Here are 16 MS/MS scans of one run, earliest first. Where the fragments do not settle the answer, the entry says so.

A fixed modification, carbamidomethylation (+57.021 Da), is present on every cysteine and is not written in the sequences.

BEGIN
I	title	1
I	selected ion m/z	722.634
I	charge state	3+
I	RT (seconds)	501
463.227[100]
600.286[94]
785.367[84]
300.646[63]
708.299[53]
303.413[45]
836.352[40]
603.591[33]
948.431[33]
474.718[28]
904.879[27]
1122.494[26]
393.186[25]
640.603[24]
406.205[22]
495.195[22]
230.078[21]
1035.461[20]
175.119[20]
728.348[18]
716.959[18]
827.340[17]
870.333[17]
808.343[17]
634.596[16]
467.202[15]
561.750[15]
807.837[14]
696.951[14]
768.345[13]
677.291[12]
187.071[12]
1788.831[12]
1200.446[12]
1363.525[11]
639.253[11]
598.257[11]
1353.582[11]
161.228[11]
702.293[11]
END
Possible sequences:
* [Carbamyl]-GEQHGSSSGSSSSYGQHGSGSR | highly likely, 90%
Bond coverage: 16 of 21
Protein: Hornerin (HRNR, Q86YZ3)
Organism: Homo sapiens
Peak annotations:
463.227  y5
600.286  y6
785.367  y8
300.646  y6++
836.352  y18++
603.591  y19+++
948.431  y9
474.718  y9++
904.879  y19++
1122.494  y11
393.186  y8++
406.205  y4
495.195  b4
230.078  b2
1035.461  y10
175.119  y1
728.348  y7
716.959  prec-NH3+++
827.340  y18-H2O++
870.333  b9
808.343  y17++ isotope
467.202  a4
561.750  y11++
807.837  y17++
768.345  y8-NH3
677.291  y14++
1200.446  b13-H2O
1363.525  b14-H2O
639.253  b6
1353.582  y14

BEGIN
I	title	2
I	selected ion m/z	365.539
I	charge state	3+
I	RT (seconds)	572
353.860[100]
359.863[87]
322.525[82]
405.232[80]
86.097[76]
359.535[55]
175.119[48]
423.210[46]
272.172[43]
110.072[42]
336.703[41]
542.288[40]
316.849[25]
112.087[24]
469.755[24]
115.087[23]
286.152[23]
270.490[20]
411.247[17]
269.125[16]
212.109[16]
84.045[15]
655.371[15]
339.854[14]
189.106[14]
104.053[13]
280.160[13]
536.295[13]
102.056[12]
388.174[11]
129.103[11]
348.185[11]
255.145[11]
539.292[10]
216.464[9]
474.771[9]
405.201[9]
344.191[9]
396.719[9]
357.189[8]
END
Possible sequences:
* ERHLMRPR | almost certain, 99%
Bond coverage: 6 of 7
Protein: Putative Cytochrome c (Modular protein) (NITINOP_0633, A0A0S4KQZ8)
Organism: Candidatus Nitrospira
Peak annotations:
359.863  prec-NH3+++
322.525  y7+++
405.232  y6++
86.097  immonium L/I
359.535  prec-H2O+++
175.119  y1
423.210  b3
272.172  y2
110.072  immonium H
336.703  y5++
542.288  y4-NH3
112.087  immonium R-NH3
286.152  b2
270.490  y6+++
411.247  y3-NH3
269.125  b2-NH3
212.109  b3++
84.045  immonium E-H2O
655.371  y5-NH3
104.053  immonium M
280.160  y4++
536.295  b4
102.056  a1
255.145  y2-NH3
474.771  y7-NH3++
405.201  b3-H2O
396.719  y6-NH3++

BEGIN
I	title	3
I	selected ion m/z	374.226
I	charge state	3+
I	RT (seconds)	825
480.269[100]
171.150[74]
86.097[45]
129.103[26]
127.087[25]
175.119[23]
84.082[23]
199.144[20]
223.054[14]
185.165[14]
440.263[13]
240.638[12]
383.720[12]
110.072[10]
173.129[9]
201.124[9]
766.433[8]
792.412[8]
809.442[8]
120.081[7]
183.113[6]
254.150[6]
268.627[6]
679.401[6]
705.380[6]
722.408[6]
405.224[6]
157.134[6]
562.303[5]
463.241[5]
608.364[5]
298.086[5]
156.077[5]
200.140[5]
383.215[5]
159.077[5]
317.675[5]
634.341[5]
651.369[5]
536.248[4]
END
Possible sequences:
* VVLSAK[Carbamyl]PAHR | more likely than not, 70%
* [Carbamyl]-VVLSAKPAHR | less likely, 15%
The doubt is over which residue is modified.
Protein: Phosphoribosylformylglycinamidine synthase subunit PurL (purL, A0A0S4KUH1)
Organism: Candidatus Nitrospira
Peak annotations (best match):
480.269  y4
171.150  a2
86.097  immonium L/I
175.119  y1
199.144  b2
240.638  y4++
110.072  immonium H
173.129  LS-CO internal
201.124  LS internal
792.412  y7-NH3
809.442  y7
183.113  LS-H2O internal
705.380  y6-NH3
722.408  y6
405.224  y7++
463.241  y4-NH3
383.215  y3
159.077  SA internal
317.675  y5-NH3++
634.341  y5-NH3
651.369  y5

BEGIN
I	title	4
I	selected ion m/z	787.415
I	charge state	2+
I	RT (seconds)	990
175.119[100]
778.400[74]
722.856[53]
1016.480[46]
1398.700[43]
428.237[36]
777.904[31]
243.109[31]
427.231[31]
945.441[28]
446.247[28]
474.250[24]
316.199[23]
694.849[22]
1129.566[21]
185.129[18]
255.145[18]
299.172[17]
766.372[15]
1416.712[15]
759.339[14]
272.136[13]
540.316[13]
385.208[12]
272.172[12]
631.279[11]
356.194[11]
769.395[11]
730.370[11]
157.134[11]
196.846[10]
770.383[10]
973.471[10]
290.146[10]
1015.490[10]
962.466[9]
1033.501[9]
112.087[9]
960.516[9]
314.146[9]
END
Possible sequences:
* LANQLASVQSDRDR via the M+1 peak | almost certain, 99%
Bond coverage: 9 of 13
Protein: Putative Outer membrane protein, OmpA/MotB family (NITINOP_3176, A0A0S4L0I5)
Organism: Candidatus Nitrospira
Peak annotations:
175.119  y1
778.400  prec-NH3++
1016.480  y9-NH3
1398.700  b13
428.237  y3-H2O
777.904  prec-H2O++
243.109  NQ internal
427.231  b4
945.441  y8-NH3
446.247  y3
694.849  y12++
1129.566  y10-NH3
185.129  b2
299.172  b3
759.339  y6-NH3
272.136  y2-H2O
540.316  b5
631.279  y5-NH3
356.194  NQL internal
730.370  y13++
157.134  a2
290.146  y2
1015.490  y9-H2O
962.466  y8
1033.501  y9
112.087  immonium R-NH3
314.146  ANQ internal

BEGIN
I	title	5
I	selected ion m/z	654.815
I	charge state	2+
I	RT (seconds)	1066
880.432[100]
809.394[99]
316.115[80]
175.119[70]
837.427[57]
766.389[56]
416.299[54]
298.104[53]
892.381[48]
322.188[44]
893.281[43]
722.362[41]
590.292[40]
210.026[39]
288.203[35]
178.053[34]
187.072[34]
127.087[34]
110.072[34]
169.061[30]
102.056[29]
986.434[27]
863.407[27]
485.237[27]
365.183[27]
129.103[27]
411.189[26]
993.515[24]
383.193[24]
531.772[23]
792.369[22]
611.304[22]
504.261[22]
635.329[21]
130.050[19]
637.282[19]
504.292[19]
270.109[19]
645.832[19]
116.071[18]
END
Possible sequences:
* EGEIASSMGTK[Carbamyl]R | more likely than not, 75%
Peak annotations:
880.432  y8
809.394  y7
316.115  b3
175.119  y1
298.104  b3-H2O
722.362  y6
590.292  y11++
187.072  b2
169.061  b2-H2O
102.056  a1
863.407  y8-NH3
411.189  b4-H2O
993.515  y9
792.369  y7-NH3
635.329  y5
504.292  y4

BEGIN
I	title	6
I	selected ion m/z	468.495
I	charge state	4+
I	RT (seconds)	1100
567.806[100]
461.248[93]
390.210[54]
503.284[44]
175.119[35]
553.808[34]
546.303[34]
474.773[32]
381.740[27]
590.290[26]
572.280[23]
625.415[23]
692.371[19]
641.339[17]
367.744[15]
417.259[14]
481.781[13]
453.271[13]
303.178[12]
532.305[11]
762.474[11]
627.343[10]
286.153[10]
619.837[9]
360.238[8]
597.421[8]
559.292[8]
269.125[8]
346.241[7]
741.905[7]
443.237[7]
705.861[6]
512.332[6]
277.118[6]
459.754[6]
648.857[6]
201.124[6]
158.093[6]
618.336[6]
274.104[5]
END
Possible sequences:
* RAK[Carbamyl]IIHADGEFEASQR | more likely than not, 70%
* [Carbamyl]-RAKIIHADGEFEASQR | less likely, 15%
The doubt is over which residue is modified.
Protein: Protein QmcA (NITINOP_1306, A0A0S4KSJ5)
Organism: Candidatus Nitrospira
Peak annotations (best match):
567.806  b10++
461.248  y4
390.210  y3
503.284  b9++
175.119  y1
474.773  b8++
381.740  b6++
590.290  y5
625.415  b5
641.339  b11++
417.259  b7++
303.178  y2
762.474  b6
286.153  y2-NH3
597.421  a5
559.292  b10-NH3++
443.237  y4-H2O
705.861  b12++
512.332  b4
277.118  EF internal
158.093  y1-NH3

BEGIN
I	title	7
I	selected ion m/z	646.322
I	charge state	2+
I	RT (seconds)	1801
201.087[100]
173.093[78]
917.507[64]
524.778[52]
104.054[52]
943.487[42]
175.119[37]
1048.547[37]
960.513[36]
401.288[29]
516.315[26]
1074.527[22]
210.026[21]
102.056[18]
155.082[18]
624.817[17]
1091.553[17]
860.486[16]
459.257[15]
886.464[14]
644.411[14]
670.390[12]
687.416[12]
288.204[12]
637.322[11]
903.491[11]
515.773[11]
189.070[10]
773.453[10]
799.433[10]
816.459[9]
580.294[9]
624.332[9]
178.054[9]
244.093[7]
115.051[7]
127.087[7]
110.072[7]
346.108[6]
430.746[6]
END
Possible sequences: unknown

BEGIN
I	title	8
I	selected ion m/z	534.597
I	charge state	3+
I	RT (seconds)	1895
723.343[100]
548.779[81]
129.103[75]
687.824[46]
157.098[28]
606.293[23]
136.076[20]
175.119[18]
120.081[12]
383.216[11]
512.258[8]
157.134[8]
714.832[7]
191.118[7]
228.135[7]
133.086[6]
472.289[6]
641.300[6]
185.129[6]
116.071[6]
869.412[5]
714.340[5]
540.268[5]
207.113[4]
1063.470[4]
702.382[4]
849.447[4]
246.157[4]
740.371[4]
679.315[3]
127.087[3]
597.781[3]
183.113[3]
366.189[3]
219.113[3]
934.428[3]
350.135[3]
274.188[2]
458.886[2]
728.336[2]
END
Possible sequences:
* [Carbamyl]-IAYDAREVEEHAR | highly likely, 85%
Bond coverage: 11 of 12
Protein: DNA-directed RNA polymerase subunit beta' (rpoC, A0A0S4KU45)
Organism: Candidatus Nitrospira
Peak annotations:
723.343  y12++
548.779  y9++
129.103  a1
687.824  y11++
157.098  b1
606.293  y10++
136.076  immonium Y
175.119  y1
383.216  y3
512.258  y4
714.832  y12-NH3++
228.135  b2
641.300  y5
869.412  y7
540.268  y9-NH3++
246.157  y2
740.371  y6
679.315  y11-NH3++
597.781  y10-NH3++
366.189  y3-NH3
350.135  AYD internal
458.886  y11+++

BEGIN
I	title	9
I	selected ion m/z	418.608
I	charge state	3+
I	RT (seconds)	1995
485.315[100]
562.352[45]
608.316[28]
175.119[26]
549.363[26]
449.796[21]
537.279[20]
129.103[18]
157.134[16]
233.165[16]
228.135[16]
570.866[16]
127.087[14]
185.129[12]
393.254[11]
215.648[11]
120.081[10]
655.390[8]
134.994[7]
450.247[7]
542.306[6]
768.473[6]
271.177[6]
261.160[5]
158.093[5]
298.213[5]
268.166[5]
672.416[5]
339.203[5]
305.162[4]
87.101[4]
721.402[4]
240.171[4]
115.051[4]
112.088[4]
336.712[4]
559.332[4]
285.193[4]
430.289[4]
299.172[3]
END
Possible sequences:
* IK[Carbamyl]ALLLEVRR | about even, 60%
* [Carbamyl]-IKALLLEVRR | less likely, 30%
The doubt is over which residue is modified.
Protein: Transcription termination/antitermination protein NusA (nusA, A0A0S4KVX4)
Organism: Candidatus Nitrospira
Peak annotations (best match):
485.315  y8++
562.352  y9-NH3++
175.119  y1
449.796  y7++
157.134  AL-CO internal
570.866  y9++
185.129  AL internal
393.254  y6++
215.648  y3++
655.390  y5-NH3
542.306  y4-NH3
768.473  y6-NH3
158.093  y1-NH3
298.213  ALL internal
268.166  b2-NH3
672.416  y5
339.203  b3-NH3
112.088  immonium R-NH3
336.712  y5++
559.332  y4
285.193  b2
430.289  y3

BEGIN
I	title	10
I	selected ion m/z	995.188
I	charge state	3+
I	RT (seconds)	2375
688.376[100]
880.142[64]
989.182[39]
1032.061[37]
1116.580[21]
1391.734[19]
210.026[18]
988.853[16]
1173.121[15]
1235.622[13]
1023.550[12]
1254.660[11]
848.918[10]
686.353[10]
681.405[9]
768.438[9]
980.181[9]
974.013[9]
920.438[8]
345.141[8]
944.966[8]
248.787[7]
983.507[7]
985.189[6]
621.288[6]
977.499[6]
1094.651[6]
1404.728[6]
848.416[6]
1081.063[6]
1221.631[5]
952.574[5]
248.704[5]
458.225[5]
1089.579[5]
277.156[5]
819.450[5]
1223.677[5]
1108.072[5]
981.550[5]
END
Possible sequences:
* ATGDLYIADVGQNRREEINVSPAPLAGR via the M+1 peak | highly likely, 90%
Bond coverage: 12 of 27
Protein: Glucose/Sorbosone dehydrogenase domain-containing protein (NITINOP_0916, A0A0S4KN68)
Organism: Candidatus Nitrospira
Peak annotations:
989.182  prec-NH3+++
1032.061  y19++
1116.580  y21-NH3++
988.853  prec-H2O+++
1173.121  y22-NH3++
1235.622  b23++
1023.550  y19-NH3++
1254.660  y23-NH3++
681.405  y7
768.438  y8
974.013  y18-NH3++
920.438  b9
345.141  b4
944.966  b17++
621.288  b6
1404.728  b27++
1081.063  y20-NH3++
458.225  b5
1089.579  y20++
277.156  LY internal
1223.677  y12
981.550  y10

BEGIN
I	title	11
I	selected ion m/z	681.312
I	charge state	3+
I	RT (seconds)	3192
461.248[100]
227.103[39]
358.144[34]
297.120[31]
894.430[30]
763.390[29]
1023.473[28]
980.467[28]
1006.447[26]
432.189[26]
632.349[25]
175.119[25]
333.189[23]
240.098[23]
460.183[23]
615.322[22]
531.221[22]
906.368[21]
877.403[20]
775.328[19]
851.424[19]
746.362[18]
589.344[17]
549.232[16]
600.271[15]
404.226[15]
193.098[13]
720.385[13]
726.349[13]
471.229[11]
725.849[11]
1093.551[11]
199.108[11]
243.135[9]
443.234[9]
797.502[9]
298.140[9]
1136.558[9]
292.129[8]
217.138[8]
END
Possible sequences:
* EQGYAPEMIEMMK[Carbamyl]GAGTR | highly likely, 90%
Bond coverage: 11 of 17
Protein: Nitrite oxidoreductase, alpha subunit (nxrA, A0A0S4KRS1)
Organism: Candidatus Nitrospira
Peak annotations:
461.248  y5
227.103  PE internal
358.144  PEM internal
297.120  b3-H2O
894.430  y8
763.390  y7
1023.473  y9
1006.447  y9-NH3
632.349  y6
175.119  y1
333.189  y3
240.098  b2-H2O
460.183  b4-H2O
615.322  y6-NH3
531.221  b5-H2O
906.368  b8
877.403  y8-NH3
775.328  b7
746.362  y7-NH3
549.232  b5
600.271  PEMIE internal
404.226  y4
471.229  PEMI internal
199.108  PE-CO internal
243.135  IE internal
443.234  y5-H2O
298.140  APE internal
1136.558  y10
292.129  GYA internal

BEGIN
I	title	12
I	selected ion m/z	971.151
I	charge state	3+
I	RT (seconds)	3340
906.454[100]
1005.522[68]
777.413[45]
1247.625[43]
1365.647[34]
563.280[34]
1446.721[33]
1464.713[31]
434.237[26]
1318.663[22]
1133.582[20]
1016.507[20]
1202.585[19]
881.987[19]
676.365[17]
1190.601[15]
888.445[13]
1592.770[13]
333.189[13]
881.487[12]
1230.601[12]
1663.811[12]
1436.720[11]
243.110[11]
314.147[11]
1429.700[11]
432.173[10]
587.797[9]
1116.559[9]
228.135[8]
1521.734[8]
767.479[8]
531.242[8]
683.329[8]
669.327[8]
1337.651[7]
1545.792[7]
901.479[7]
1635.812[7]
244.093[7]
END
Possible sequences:
* TSDQVTIRDWYVGAANQVETIETGTR via the M+1 peak | almost certain, 99%
Bond coverage: 18 of 25
Protein: Haemolysin-type calcium binding-related domain-containing protein (NITINOP_3209, A0A0S4KVM6)
Organism: Candidatus Nitrospira
Peak annotations:
906.454  y8
1005.522  y9
777.413  y7
1247.625  y11
1365.647  b11
563.280  y5
1446.721  y14
1464.713  b12
434.237  y4
1318.663  y12
1133.582  y10
1016.507  b9
1202.585  b10
676.365  y6
1190.601  y21++
888.445  y8-H2O
1592.770  b14
333.189  y3
1230.601  y11-NH3
1663.811  b15
1436.720  a12
243.110  NQ internal
314.147  ANQ internal
1429.700  y14-NH3
432.173  b4
1116.559  y10-NH3
228.135  QV internal
1521.734  b13
531.242  b5
683.329  b11++
1337.651  a11
1545.792  y15
901.479  b8
1635.812  a15
244.093  DQ internal

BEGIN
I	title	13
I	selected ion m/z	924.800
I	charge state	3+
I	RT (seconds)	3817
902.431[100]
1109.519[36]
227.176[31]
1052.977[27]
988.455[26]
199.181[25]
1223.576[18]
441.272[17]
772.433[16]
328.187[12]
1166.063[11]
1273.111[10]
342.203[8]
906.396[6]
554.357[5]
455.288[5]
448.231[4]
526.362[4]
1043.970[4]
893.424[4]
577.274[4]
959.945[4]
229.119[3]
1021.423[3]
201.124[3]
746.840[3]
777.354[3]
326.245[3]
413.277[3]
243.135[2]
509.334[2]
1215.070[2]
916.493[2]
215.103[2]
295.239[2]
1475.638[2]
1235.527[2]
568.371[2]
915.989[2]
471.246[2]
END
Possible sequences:
* LLVDILEGDPTLSIRDDEAEESWR via the M+1 peak | almost certain, 99%
Bond coverage: 14 of 23
Protein: Glucose-6-phosphate 1-dehydrogenase (zwf, A0A0S4KR21)
Organism: Candidatus Nitrospira
Peak annotations:
902.431  y15++
1109.519  y19++
227.176  b2
1052.977  y18++
988.455  y17++
199.181  a2
1223.576  y21++
441.272  b4
328.187  LVD internal
1166.063  y20++
1273.111  y22++
342.203  DIL internal
906.396  y7
554.357  b5
448.231  y3
526.362  a5
1043.970  y18-H2O++
893.424  y15-H2O++
577.274  y4
959.945  y16++
229.119  DI internal
1021.423  y8
201.124  LS internal
746.840  y12++
777.354  y6
326.245  b3
413.277  a4
243.135  LE internal
1215.070  y21-NH3++
215.103  VD internal
1475.638  y12-NH3
471.246  DILE internal

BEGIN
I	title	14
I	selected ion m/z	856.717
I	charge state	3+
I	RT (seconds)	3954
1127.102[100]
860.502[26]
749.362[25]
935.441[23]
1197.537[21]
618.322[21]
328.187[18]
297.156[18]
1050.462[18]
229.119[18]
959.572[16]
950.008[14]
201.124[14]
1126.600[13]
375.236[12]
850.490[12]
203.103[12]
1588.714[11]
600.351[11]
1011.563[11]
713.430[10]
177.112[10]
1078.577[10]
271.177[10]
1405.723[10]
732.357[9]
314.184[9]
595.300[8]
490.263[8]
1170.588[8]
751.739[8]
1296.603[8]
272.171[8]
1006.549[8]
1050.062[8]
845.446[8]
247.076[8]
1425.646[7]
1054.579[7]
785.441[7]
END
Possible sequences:
* TTMDMAEAKYEVFDWMQDISR via the M+1 peak | almost certain, 99%
Bond coverage: 11 of 20
Protein: Putative ABC-type transport system, ATPase and permease component (NITINOP_0489, A0A0S4KQ57)
Organism: Candidatus Nitrospira
Peak annotations:
749.362  y6
935.441  y7
1197.537  y9
618.322  y5
1050.462  y8
375.236  y3
203.103  b2
1588.714  y12
490.263  y4
1296.603  y10
1425.646  y11

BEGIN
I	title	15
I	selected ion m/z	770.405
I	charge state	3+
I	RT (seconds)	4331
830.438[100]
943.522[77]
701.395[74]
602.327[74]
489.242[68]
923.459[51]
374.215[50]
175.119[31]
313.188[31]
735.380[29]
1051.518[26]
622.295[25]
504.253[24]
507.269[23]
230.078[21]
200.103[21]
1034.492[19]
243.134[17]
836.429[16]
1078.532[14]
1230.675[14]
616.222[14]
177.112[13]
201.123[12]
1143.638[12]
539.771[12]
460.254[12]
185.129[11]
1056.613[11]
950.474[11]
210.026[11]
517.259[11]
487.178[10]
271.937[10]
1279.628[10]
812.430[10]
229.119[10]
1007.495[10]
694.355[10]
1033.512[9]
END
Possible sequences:
* LAQFSFQQGASSLLEVLDAQR via the M+1 peak | almost certain, 99%
Bond coverage: 16 of 20
Protein: Putative Heavy metal efflux system, outer membrane lipoprotein (NITINOP_2328, A0A0S4KY09)
Organism: Candidatus Nitrospira
Peak annotations:
830.438  y7
943.522  y8
701.395  y6
602.327  y5
489.242  y4
374.215  y3
175.119  y1
313.188  b3
735.380  y14-NH3++
200.103  AQ internal
243.134  LE internal
1078.532  b10
1230.675  y11
201.123  SL internal
1143.638  y10
460.254  b4
185.129  b2
1056.613  y9
950.474  b8
812.430  y7-H2O
229.119  EV internal
1007.495  b9
694.355  b6

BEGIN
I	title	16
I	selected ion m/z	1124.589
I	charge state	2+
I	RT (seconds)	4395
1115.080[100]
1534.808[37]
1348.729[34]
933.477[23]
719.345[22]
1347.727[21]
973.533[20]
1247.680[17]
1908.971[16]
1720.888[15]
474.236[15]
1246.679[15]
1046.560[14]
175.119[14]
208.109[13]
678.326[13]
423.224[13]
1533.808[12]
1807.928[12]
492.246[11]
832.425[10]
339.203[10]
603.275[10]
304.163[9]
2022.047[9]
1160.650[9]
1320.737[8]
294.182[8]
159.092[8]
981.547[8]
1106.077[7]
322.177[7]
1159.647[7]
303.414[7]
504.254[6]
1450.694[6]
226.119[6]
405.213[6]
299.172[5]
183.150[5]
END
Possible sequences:
* QPITSWWTSLLTLSQSNQR via the M+2 peak | almost certain, 99%
Bond coverage: 12 of 18
Protein: Putative Vitamin B12 transporter BtuB (NITINOP_2550, A0A0S4L0I7)
Organism: Candidatus Nitrospira
Peak annotations:
1115.080  prec-NH3++
1534.808  y13 isotope
1348.729  y12 isotope
933.477  y8
719.345  y6
1347.727  y12
1247.680  y11 isotope
1246.679  y11
1046.560  y9
175.119  y1
208.109  b2-H2O
423.224  b4-NH3
1533.808  y13
832.425  y7
339.203  b3
1160.650  y10 isotope
159.092  immonium W
322.177  b3-NH3
1159.647  y10
504.254  y4
226.119  b2

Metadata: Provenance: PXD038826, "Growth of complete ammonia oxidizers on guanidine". The origin of the sample is Candidatus Nitrospira inopinata. Cleaved with trypsin. Run on Q Exactive HF, fragmented with HCD.